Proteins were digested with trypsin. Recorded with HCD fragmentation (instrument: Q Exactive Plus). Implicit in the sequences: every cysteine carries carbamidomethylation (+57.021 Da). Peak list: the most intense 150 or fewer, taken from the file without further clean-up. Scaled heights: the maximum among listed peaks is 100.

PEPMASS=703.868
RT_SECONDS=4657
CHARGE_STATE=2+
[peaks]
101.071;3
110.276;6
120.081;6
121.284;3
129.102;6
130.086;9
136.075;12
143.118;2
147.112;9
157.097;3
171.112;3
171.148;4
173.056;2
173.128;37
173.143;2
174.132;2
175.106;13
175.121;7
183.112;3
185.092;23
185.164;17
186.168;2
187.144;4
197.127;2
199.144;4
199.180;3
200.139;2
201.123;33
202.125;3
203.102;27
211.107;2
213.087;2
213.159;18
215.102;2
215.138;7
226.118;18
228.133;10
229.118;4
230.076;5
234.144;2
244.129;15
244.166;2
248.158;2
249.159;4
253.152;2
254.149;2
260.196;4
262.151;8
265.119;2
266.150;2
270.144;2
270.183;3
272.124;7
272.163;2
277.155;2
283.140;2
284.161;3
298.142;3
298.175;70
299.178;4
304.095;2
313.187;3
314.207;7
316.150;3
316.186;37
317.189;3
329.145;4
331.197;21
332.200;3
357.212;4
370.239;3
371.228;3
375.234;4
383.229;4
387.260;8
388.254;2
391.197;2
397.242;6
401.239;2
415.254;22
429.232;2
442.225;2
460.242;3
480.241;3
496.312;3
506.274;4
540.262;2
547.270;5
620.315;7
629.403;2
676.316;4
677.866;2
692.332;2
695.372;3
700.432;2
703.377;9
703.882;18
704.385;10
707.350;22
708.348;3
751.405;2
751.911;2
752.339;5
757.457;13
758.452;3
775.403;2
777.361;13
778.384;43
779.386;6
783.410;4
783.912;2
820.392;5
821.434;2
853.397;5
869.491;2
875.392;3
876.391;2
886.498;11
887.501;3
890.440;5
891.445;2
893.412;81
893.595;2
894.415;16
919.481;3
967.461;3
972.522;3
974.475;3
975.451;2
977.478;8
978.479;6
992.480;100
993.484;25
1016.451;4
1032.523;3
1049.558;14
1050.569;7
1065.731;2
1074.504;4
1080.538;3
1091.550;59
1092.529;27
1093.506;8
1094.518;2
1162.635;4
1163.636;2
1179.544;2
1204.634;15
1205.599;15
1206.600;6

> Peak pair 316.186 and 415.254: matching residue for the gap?
The peaks are 99.068 apart, matching valine (V) with residue mass 99.068.

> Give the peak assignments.
int(VV-28) at 171.15, int(LS-28) at 173.13, int(LS-28) iso1 at 174.13, a2 at 175.11, y1 at 175.12, int(LS-18) at 183.11, b2-18 at 185.09, int(IV-28) at 185.16, int(IV-28) iso1 at 186.17, int(TI-28) at 187.14, int(TI-18) at 197.13, int(VV) at 199.14, int(LS) at 201.12, int(LS) iso1 at 202.13, b2 at 203.10, int(IV) at 213.16, int(VD) at 215.10, int(TI) at 215.14, y2 at 262.15, b3-18 at 298.18, b3-18 iso1 at 299.18, int(TIV) at 314.21, b3 at 316.19, b3 iso1 at 317.19, y3 at 375.23, a4 at 387.26, b4-18 at 397.24, b4 at 415.25, b5-18 at 496.31, y4 at 506.27, y5 at 620.32, y6 at 707.35, y6 iso1 at 708.35, y7 at 778.38, y7 iso1 at 779.39, y8 at 893.41, y8 iso1 at 894.42, y9-18 at 974.48, y9-17 at 975.45, y9 at 992.48, y9 iso1 at 993.48, y10 at 1091.55, y11 at 1204.63

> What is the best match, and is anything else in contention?
* TTIVVDASNMLSR (high, 99%)
Probable second peptide in the scan: DNVLFGAPYDAAR/2 at m/z 704.85, with b2 at 230.08, b3 at 329.15, b4 at 442.23, y6 at 692.33, y8 at 820.39, y9 at 967.46, y10 at 1080.54